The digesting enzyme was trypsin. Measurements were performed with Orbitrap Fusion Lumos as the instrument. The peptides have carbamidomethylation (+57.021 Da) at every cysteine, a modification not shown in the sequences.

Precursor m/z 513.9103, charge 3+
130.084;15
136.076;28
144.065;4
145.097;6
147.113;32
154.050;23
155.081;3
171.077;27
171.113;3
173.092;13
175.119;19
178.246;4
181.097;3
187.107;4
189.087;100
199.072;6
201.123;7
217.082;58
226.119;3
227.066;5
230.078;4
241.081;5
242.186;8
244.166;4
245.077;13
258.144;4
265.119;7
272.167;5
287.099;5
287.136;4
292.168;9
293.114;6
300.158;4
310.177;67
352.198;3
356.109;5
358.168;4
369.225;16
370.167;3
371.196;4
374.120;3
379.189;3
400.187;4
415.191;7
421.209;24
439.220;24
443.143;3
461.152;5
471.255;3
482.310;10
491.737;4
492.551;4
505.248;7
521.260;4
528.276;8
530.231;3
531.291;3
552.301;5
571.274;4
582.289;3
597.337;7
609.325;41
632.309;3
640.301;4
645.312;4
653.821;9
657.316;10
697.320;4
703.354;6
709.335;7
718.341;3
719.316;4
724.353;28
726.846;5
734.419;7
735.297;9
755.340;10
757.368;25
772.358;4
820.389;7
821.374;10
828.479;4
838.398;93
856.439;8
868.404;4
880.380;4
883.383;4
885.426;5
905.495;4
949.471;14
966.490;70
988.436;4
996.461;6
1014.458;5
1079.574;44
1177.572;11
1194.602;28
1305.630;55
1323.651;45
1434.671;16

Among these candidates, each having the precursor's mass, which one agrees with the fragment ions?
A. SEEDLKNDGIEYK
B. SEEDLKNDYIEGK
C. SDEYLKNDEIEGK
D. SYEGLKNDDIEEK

Answer: A, SEEDLKNDGIEYK.

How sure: high, 99%
Annotated peaks:
130.084: y1-NH3+
136.076: immonium Y
147.113: y1+
171.113: internal GI
189.087: a2+
199.072: b2-H2O+
217.082: b2+
227.066: internal ED-H2O
230.078: internal ND
242.186: internal LK
245.077: internal ED
265.119: internal EY-CO
287.099: internal NDG
292.168: y2-H2O+
293.114: internal EY
300.158: internal GIE
310.177: y2+
356.109: internal EED-H2O
374.120: internal EED
415.191: internal KNDG
421.209: y3-H2O+
439.220: y3+
443.143: b4-H2O+
461.152: b4+
471.255: internal DLKN
531.291: y9-H2O++
552.301: y4+
609.325: y5+
718.341: y12-NH3++
724.353: y6+
726.846: y12++
820.389: y7-H2O+
821.374: y7-NH3+
838.398: y7+
949.471: y8-NH3+
966.490: y8+
1079.574: y9+
1177.572: y10-NH3+
1194.602: y10+
1305.630: y11-H2O+
1323.651: y11+
1434.671: y12-H2O+